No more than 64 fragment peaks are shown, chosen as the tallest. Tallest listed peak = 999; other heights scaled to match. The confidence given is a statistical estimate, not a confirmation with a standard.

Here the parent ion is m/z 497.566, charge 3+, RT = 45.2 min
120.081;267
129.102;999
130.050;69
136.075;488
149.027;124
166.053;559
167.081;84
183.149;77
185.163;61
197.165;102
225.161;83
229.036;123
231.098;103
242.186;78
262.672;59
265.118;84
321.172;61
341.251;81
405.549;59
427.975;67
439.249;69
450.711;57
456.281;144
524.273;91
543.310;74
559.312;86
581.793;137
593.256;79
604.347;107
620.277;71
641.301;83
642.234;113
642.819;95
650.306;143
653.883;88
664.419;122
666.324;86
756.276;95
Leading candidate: KLVDSKNFDDYM[+15.9949] (very strong)
Chemical formula: C65H99N15O23S
Matched intensity: 40%
Organism: Homo sapiens
Neutral mass: 1489.676 Da
Interpreted peaks:
120.081;267 = immonium F
129.102;999 = unknown
130.050;69 = unknown
136.075;488 = immonium Y
149.027;124 = unknown
166.053;559 = y1
167.081;84 = unknown
183.149;77 = unknown
185.163;61 = unknown
197.165;102 = unknown
225.161;83 = b2-NH3
229.036;123 = unknown
231.098;103 = unknown
242.186;78 = b2
262.672;59 = unknown
265.118;84 = y2-CH4SO
321.172;61 = unknown
341.251;81 = b3
405.549;59 = unknown
427.975;67 = unknown
439.249;69 = b4-NH3
450.711;57 = unknown
456.281;144 = b4
524.273;91 = b9++
543.310;74 = b5
559.312;86 = unknown
581.793;137 = b10++
593.256;79 = unknown
604.347;107 = unknown
620.277;71 = unknown
641.301;83 = unknown
642.234;113 = unknown
642.819;95 = unknown
650.306;143 = unknown
653.883;88 = unknown
664.419;122 = unknown
666.324;86 = unknown
756.276;95 = unknown

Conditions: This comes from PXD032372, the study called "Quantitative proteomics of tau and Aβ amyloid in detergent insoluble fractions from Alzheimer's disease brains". The sample was obtained from Homo sapiens. 1% sarkosyl extraction of frontal cortex, 100,000g pellet, trypsin or Lys-N digestion, stable isotope labelled standards, label-free LC-MS/MS on Orbitrap. Conditions of this sample: material: frontal cortex; clinical group: Alzheimer's disease. Cleavage enzyme: Lys-N. Precursors were fragmented using HCD; instrument: Orbitrap Eclipse.